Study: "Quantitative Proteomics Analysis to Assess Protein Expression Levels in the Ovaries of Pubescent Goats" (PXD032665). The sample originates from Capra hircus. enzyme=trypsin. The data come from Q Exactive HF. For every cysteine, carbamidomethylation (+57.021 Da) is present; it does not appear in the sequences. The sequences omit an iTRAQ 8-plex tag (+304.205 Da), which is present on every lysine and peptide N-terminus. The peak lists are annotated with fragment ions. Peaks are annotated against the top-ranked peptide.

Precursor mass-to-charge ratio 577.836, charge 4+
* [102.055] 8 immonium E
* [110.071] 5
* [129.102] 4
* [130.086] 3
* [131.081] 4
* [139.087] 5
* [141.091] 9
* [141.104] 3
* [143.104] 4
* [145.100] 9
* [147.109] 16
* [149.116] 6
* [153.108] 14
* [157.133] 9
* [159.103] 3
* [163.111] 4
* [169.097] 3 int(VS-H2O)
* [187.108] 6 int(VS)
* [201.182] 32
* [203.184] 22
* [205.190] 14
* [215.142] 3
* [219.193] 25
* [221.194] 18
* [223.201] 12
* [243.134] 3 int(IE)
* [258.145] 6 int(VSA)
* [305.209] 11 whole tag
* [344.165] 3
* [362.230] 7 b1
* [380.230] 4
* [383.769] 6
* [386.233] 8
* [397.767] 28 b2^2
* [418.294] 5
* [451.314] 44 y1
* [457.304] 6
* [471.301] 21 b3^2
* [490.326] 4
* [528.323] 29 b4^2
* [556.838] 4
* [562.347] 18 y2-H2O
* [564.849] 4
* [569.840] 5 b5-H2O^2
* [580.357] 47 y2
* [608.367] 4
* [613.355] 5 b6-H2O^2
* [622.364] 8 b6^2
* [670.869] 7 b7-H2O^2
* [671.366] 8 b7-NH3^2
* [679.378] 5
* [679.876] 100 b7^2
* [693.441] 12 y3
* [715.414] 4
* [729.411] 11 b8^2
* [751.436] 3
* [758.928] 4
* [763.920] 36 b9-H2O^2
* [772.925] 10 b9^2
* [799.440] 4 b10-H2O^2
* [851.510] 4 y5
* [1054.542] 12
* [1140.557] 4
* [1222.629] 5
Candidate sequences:
1) GKFNTSDVSAIEK	99%
Molecular formula: C81[13C]21H170N25[15N]3O31 | Explained intensity: 59% | Neutral mass: 2307.315 Da | Order not fixed by the main ion series: T5-S6